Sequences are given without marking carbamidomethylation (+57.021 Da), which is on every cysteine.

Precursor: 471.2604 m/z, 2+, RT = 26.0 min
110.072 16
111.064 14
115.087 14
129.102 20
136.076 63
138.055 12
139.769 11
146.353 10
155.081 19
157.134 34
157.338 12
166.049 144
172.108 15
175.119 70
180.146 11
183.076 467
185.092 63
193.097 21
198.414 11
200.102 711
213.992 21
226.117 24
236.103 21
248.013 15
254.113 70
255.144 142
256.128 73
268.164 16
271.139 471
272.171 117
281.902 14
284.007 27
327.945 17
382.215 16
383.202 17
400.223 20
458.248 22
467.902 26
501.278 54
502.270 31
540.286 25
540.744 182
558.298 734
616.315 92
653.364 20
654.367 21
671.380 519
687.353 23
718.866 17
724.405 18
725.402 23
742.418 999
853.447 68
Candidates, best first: {"AQAIGTQPR": "99%"}
Modified residues: none
Chemical formula: C39H68N14O13
Calculated mass: 940.5090 Da
Error: -3.0 ppm
Intensity explained: 80%
Backbone bonds with an ion: 6 of 8
Protein: Sperm acrosome-associated protein 9 (SPACA9, Q96E40)
Species: Homo sapiens
Residues the ladder does not order: A1-Q2, T6-Q7
Fragment matches: 172.108 a2, 175.119 y1, 183.076 b2-NH3, 200.102 b2, 226.117 QP internal, 254.113 b3-NH3, 255.144 y2-NH3, 271.139 b3, 272.171 y2, 383.202 y3-NH3, 501.278 y4, 540.286 y5-H2O, 558.298 y5, 653.364 y6-H2O, 671.380 y6, 724.405 y7-H2O, 742.418 y7, 853.447 y8-NH3

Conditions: The analysed material came from Homo sapiens. Which fragmentation method? HCD.